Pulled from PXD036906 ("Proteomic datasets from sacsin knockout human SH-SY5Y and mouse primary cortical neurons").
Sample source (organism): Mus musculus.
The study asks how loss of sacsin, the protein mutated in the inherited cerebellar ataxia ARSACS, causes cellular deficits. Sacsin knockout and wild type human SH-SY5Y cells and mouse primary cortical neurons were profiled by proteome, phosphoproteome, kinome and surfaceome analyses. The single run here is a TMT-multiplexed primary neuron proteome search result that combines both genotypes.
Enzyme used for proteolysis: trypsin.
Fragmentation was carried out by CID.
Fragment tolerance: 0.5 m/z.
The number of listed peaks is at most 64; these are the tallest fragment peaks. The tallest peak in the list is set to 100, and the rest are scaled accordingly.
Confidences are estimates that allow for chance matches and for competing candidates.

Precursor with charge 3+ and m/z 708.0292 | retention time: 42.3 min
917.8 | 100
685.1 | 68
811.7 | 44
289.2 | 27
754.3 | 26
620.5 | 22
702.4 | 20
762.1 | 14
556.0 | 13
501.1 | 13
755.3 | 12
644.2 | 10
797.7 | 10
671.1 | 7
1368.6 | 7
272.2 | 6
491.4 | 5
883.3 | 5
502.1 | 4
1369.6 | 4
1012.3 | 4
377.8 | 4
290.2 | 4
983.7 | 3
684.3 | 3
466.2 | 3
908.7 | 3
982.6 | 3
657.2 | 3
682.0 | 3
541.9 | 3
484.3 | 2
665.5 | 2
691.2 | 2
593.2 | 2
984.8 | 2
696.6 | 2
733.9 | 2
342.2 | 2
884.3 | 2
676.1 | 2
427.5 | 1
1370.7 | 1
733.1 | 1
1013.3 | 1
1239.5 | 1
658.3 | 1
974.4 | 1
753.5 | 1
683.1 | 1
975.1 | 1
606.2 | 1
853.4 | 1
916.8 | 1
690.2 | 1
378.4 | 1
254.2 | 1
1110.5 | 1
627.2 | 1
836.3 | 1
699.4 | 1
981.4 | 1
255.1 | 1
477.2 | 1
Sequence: (tmt)-ARPEVAQEEEPGVPDNR
Chance of being right: 0.99
Mods: a TMT 6/10/11-plex tag on the N-terminus; Molecular formula: C86[13C]4H145N26[15N]O32; Cleavages seen: 9 of 16; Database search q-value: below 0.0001; Source protein: Serine/threonine-protein kinase LMTK3 (Lmtk3, Q5XJV6); Measured neutral mass: 2121.066 Da; Residues whose order the peaks leave open: A1-V5, A6-Q7, P14-D15, N16-R17
Ion assignments: y2-NH3 272.2; y2 289.2; y7 2+ 377.8; b7 2+ 491.4; y4 501.1; y4 isotope 502.1; b8 2+ 556.0; b9 2+ 620.5; y6 657.2; y6 isotope 658.3; y12 2+ 671.1; b10 2+ 685.1; parent-H2O 3+ 702.4; y7 754.3; y7 isotope 755.3; b12 2+ 762.1; b13 2+ 811.7; y8 883.3; y8 isotope 884.3; b15 2+ 917.8; y9 1012.3; y9 isotope 1013.3; b10 1368.6; b10 isotope 1369.6